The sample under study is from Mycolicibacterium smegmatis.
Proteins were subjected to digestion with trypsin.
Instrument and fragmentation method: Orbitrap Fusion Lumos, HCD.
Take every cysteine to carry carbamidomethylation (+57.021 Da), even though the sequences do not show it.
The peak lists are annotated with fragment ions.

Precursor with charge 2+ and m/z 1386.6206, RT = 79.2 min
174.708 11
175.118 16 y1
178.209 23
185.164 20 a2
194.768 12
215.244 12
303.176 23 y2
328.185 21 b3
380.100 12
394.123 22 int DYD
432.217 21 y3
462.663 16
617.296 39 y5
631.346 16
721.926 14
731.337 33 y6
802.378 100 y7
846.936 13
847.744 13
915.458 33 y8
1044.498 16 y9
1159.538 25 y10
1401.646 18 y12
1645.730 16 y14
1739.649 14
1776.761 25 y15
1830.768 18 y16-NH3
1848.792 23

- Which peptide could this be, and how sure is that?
  LVDYDFTAAMEDELDEIANGQEQR (very high)

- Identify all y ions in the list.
  y1, y2, y3, y5, y6, y7, y8, y9, y10, y12, y14 and y15.